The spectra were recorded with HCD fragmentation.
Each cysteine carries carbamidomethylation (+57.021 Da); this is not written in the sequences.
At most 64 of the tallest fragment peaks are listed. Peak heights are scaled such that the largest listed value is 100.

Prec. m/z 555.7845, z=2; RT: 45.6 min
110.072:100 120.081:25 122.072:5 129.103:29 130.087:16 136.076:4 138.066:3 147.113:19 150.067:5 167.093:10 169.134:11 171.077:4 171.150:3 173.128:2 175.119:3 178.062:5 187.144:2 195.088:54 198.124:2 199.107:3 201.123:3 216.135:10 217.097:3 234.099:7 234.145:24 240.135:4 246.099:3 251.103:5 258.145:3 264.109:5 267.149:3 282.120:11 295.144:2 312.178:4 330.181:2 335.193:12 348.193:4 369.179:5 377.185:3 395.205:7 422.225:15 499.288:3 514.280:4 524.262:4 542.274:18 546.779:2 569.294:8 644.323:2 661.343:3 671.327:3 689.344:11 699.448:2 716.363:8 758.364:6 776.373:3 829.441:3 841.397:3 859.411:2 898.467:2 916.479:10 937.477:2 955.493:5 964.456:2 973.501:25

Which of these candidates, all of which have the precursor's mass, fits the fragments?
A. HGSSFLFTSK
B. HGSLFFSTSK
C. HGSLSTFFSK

Best fit: B
Looking at matched b and y ions, we get 10 for A, 16 for B and 10 for C.

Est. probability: 0.99
Peak identities:
110.072	Imm-H
120.081	Imm-F
129.103	y1-H2O
130.087	y1-NH3
147.113	y1
167.093	a2
173.128	SL-CO internal
195.088	b2
201.123	SL internal
216.135	y2-H2O
234.145	y2
240.135	GSL-H2O internal
258.145	GSL internal
264.109	b3-H2O
267.149	FF-CO internal
282.120	b3
295.144	FF internal
330.181	SLF-H2O internal
335.193	y3
348.193	SLF internal
395.205	b4
422.225	y4
514.280	a5
524.262	b5-H2O
542.274	b5
546.779	prec-H2O^2+
569.294	y5
661.343	a6
671.327	b6-H2O
689.344	b6
716.363	y6
758.364	b7-H2O
776.373	b7
829.441	y7
859.411	b8-H2O
898.467	y8-H2O
916.479	y8
955.493	y9-H2O
964.456	b9
973.501	y9